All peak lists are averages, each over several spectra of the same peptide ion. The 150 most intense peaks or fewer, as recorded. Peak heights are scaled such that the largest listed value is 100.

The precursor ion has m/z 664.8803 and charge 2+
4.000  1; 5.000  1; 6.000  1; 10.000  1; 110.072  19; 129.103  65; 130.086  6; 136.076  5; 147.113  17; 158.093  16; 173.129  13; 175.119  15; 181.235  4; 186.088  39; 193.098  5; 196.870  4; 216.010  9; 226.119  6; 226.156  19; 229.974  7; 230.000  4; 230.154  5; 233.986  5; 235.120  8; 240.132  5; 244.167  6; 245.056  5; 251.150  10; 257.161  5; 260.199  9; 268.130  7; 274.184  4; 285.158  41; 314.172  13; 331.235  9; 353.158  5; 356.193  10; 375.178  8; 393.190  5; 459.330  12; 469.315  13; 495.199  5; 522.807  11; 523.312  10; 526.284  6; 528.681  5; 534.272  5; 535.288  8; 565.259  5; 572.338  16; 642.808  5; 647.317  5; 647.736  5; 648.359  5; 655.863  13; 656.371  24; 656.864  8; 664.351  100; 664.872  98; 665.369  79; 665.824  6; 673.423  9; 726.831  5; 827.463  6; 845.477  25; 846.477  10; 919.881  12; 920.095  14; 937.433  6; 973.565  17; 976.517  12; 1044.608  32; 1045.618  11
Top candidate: NAVAKGDVDKALK
ID confidence: near certain, 99%
Modified residues: none; Formula: C57H101N17O19; Theoretical neutral mass: 1327.7460 Da; Intensity explained: 42%; Protein match: Maltose operon periplasmic protein (malM, P03841); Position in protein: 269-281
Matched peaks: 129.10 (y1-18), 130.09 (y1-17), 147.11 (y1), 158.09 (a2), 186.09 (b2), 257.16 (a3), 260.20 (y2), 268.13 (b3-17), 285.16 (b3), 331.24 (y3), 356.19 (b4), 459.33 (y4), 522.81 (y10^2+), 523.31 (y10^2+ iso1), 526.28 (b11-18^2+), 535.29 (b11^2+), 572.34 (y11^2+), 656.37 (precursor-17^2+), 656.86 (precursor-17^2+ iso1), 673.42 (y6), 827.46 (y8-18), 845.48 (y8), 846.48 (y8 iso1), 973.57 (y9), 1044.61 (y10), 1045.62 (y10 iso1)

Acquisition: The analysed material came from Escherichia coli. The data were collected using HCD fragmentation.